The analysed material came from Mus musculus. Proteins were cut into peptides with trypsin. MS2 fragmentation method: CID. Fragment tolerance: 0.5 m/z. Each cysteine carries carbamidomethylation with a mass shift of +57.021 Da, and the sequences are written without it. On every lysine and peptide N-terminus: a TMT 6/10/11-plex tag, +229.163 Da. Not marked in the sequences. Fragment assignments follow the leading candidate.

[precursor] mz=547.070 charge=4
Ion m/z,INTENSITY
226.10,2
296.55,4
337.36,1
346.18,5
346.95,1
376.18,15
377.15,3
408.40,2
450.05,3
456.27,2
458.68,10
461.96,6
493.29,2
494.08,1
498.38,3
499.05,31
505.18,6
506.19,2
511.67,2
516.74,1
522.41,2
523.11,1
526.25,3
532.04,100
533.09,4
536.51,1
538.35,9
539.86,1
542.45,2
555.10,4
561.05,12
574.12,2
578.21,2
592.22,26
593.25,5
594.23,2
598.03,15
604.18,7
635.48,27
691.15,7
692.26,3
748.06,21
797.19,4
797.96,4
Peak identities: 376.18 y1; 505.18 y2; 592.22 y3; 296.55 y3^2; 346.18 y4^2; 458.68 y6^2; 408.40 b3^2; 578.21 b6^2; 635.48 b7^2; 748.06 b9^2; 377.15 y1 iso1; 506.19 y2 iso1; 593.25 y3 iso1
Peptide call: KLDPGWNPQVSEK - 99%
Elemental formula: C91[13C]12H164N21[15N]3O27
Monoisotopic mass: 2184.2511 Da
Share of listed intensity explained: 35%
Taxon: Mus musculus
Precursor neutral mass: 2184.251 Da
Order not shown by the fragments: K1-D3, P4-W6, P8-Q9